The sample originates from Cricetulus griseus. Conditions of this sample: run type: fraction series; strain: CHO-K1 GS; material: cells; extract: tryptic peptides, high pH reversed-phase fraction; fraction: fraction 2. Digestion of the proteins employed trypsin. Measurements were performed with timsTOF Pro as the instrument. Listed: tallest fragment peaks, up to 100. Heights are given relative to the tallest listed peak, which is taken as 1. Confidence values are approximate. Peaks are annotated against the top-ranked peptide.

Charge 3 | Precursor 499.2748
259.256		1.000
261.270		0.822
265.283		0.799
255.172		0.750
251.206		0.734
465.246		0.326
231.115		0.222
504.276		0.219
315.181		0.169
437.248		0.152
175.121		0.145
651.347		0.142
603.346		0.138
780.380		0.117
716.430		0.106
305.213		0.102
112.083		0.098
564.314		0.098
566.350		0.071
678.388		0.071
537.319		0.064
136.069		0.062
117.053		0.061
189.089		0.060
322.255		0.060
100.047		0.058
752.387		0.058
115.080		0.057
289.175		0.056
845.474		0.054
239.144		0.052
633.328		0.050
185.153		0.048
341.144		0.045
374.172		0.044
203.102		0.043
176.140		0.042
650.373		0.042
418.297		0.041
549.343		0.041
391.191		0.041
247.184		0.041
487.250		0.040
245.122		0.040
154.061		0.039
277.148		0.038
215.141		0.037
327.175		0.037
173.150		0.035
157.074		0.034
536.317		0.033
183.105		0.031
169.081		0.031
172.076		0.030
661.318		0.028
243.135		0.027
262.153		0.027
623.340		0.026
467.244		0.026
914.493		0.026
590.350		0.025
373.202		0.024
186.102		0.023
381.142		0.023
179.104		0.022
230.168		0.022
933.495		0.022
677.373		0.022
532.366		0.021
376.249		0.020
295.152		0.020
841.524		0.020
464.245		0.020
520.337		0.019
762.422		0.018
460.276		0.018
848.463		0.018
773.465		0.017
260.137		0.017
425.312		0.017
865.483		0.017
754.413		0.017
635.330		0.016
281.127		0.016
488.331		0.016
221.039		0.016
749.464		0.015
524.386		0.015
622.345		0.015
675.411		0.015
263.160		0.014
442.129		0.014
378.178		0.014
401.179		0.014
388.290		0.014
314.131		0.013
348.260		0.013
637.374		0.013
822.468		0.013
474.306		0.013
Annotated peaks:
m/z 175.121: y1
m/z 245.122: y2-NH3
m/z 262.153: y2
m/z 305.213: cleaved tag
m/z 391.191: y3
m/z 437.248: a1
m/z 465.246: b1
m/z 487.250: y4-NH3
m/z 504.276: y4
m/z 536.317: a2
m/z 564.314: b2
m/z 603.346: y5
m/z 651.347: b3
m/z 716.430: y6
m/z 845.474: y7
m/z 914.493: y8-H2O
Best match: [TMTpro]-C[Carbamidomethyl]VSELVIESR
Estimated confidence: 99%
Modified residues: a TMTpro tag on the N-terminus and carbamidomethylation on C1 | Molecular formula: C57[13C]7H111N15[15N]2O21S | Theoretical neutral mass: 1494.8037 Da | Precursor error: -0.7 ppm | Backbone bonds with an ion: 9 of 9 | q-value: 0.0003